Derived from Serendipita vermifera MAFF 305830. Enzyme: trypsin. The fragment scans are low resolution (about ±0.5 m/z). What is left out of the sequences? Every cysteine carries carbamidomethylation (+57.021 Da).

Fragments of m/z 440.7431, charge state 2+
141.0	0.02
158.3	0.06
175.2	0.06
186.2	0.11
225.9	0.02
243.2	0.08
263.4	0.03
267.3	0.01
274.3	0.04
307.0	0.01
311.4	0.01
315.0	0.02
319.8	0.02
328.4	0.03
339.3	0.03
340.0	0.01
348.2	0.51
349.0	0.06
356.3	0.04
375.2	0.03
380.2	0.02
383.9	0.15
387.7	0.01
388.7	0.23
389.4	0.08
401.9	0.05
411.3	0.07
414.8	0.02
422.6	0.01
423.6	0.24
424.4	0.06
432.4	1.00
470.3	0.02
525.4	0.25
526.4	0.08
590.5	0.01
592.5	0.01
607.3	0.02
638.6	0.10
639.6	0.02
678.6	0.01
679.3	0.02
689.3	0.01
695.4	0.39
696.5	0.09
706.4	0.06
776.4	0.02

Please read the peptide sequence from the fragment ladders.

Converting the precursor at m/z 440.7431 (2+) to neutral mass gives 879.472 Da.

Stepping through the y ions from the C-terminus, beginning from water plus a proton (19.018):
y1 175.2: +156.2 = R
y2 274.3: +99.1 = V
y3 411.3: +137.0 = H
y4 525.4: +114.1 = N
y5 638.6: +113.2 = L/I
y6 695.4: +56.8 = G
MH+ - last y ion: 185.1 = possibly A + N, or G + K/Q

b series | from N-terminus | start H+ (1.007):
b2 186.2: +185.2 = possibly A + N, or G + K/Q
b3 243.2: +57.0 = G
b4 356.3: +113.1 = L/I
b5 470.3: +114.0 = N
b7 706.4: +236.1 = possibly H + V
Subtract the last b ion from the whole peptide (MH+, less water): 156.1 = R

That gives [185.2]GLNHVR; these steps do not settle the rest. I and L are not distinguished.

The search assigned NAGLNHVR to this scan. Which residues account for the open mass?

Gap 185.2 -> NA (185.080)
Whole peptide: calculated 879.467 Da, measured 879.472.

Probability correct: 99%
Explained peaks: [(175.2, "y1"), (186.2, "b2"), (243.2, "b3"), (263.4, "y4 2+"), (274.3, "y2"), (328.4, "a4"), (339.3, "b4-NH3"), (348.2, "y6 2+"), (356.3, "b4"), (383.9, "y7 2+"), (411.3, "y3"), (470.3, "b5"), (525.4, "y4"), (526.4, "y4 isotope"), (638.6, "y5"), (639.6, "y5 isotope"), (695.4, "y6"), (696.5, "y6 isotope"), (706.4, "b7")]